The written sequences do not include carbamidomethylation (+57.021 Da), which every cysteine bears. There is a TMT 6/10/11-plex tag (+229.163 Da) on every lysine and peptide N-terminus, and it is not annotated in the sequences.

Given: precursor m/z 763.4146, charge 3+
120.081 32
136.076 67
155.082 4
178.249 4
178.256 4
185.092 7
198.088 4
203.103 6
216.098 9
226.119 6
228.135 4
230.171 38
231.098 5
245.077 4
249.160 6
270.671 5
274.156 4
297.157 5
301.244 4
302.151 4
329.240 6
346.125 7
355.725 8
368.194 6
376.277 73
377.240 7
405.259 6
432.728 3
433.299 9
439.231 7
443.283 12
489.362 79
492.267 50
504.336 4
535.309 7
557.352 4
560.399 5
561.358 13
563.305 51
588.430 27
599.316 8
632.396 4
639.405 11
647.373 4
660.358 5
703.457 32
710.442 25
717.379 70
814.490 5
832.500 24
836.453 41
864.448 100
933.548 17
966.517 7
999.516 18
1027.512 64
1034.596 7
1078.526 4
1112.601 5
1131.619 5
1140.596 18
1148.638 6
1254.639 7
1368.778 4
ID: FDAPGFYLNTTEDVLK
Match probability: 99%
Formula: C101[13C]8H164N20[15N]2O31 | Calculated monoisotopic mass: 2287.2142 Da | Bond coverage: 15 of 15 | Species: Desulfitobacterium hafniense | Observed mass: 2287.222 Da | Residues whose order the peaks leave open: none
Identified fragments: Imm-F = 120.081, Imm-Y = 136.076, internal PG = 155.082, internal TT-H2O = 185.092, internal NT-H2O = 198.088, internal TT = 203.103, internal NT = 216.098, internal APG = 226.119, internal LN = 228.135, cleaved tag = 230.171, internal TE = 231.098, internal ED = 245.077, internal PGF = 302.151, internal TED = 346.125, y1 = 376.277, b1 = 377.240, y2 = 489.362, b2 = 492.267, a3 = 535.309, b3 = 563.305, y3 = 588.430, b4 = 660.358, y4 = 703.457, b5 = 717.379, y5-H2O = 814.490, y5 = 832.500, a6 = 836.453, b6 = 864.448, y6 = 933.548, a7 = 999.516, b7 = 1027.512, y7 = 1034.596, a8 = 1112.601, y8-NH3 = 1131.619, b8 = 1140.596, y8 = 1148.638, b9 = 1254.639

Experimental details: The sample originates from Desulfitobacterium hafniense DCB-2. Sample details: strain: DCB-2; material: cells; extract: OFF-Gel peptide fraction; fraction: 01. The protease used was trypsin. The instrument in this experiment was Orbitrap Fusion Lumos; ions were fragmented by HCD.